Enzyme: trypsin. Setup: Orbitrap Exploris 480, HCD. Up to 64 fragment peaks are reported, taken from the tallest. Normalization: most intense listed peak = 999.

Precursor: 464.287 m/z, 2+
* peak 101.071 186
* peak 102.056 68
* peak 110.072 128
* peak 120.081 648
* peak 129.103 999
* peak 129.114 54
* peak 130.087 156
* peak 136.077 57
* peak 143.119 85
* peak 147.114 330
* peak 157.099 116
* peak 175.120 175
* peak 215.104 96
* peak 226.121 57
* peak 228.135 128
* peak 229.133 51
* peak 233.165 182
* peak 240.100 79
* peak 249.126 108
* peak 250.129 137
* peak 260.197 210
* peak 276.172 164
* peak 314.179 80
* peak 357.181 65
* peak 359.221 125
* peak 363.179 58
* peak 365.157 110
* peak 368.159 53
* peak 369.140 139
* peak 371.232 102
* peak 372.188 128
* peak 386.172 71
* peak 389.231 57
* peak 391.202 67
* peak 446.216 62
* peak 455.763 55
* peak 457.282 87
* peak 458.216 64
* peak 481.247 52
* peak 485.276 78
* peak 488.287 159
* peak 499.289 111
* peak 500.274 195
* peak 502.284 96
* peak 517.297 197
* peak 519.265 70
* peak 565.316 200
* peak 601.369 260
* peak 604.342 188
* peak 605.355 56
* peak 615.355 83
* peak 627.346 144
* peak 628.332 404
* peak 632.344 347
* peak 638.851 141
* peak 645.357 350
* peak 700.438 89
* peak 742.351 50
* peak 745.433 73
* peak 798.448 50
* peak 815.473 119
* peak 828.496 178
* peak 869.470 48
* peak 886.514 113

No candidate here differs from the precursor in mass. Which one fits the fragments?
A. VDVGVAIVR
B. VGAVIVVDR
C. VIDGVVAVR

B, that is, VGAVIVVDR. Matched ions (b and y): 3 for A, 7 for B and 2 for C.

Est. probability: 99%
Ions assigned: 129.103 [a2], 129.114 [imm. R], 157.099 [b2], 175.120 [y1], 228.135 [b3], 372.188 [y3-NH3], 488.287 [y4], 601.369 [y5], 700.438 [y6], 828.496 [y8]